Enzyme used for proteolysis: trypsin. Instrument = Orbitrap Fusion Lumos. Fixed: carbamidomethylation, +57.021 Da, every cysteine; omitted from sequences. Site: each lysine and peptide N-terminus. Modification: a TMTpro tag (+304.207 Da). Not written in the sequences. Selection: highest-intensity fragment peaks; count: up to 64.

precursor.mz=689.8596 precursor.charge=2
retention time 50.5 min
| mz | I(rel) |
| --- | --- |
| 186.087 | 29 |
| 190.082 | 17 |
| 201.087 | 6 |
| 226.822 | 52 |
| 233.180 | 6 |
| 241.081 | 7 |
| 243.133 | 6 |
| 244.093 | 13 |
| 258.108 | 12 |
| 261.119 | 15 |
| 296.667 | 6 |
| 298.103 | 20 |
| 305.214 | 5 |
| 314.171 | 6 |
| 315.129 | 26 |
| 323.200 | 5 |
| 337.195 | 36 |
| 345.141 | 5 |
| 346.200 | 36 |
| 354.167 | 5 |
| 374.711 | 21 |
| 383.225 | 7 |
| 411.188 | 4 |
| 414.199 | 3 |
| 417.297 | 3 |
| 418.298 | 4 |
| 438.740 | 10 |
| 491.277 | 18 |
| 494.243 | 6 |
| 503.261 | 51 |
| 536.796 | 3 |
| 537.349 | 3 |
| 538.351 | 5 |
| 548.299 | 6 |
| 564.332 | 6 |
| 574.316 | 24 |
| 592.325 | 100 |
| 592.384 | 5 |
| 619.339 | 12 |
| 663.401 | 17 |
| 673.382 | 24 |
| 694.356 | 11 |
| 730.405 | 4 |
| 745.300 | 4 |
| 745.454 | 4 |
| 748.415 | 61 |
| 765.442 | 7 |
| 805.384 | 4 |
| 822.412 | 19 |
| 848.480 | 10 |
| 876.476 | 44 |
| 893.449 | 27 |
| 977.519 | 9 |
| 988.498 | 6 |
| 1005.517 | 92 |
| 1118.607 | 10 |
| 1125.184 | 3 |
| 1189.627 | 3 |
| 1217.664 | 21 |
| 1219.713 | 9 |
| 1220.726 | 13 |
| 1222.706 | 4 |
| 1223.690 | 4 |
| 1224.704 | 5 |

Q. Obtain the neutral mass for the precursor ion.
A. Computed: 1377.705 Da. Method: (m/z − 1.00728) × 2.

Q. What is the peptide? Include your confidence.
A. GETVGQELAGN
Confidence: 0.99

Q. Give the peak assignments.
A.
592.325 b3
1005.517 b7
748.415 b5
876.476 b6
186.087 int. GQ
315.129 int. GQE
673.382 b4-H2O
574.316 b3-H2O
491.277 b2
190.082 y2
261.119 y3
244.093 y3-NH3
258.108 int. QE
1118.607 b8
848.480 a6
977.519 a7
243.133 int. EL
988.498 b7-NH3
564.332 a3
314.171 int. ELA
305.214 whole tag
730.405 b5-H2O
414.199 int. VGQE
1189.627 b9

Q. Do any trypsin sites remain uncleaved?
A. No missed cleavages.

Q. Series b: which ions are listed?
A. b2, b3, b5, b6, b7, b8 and b9.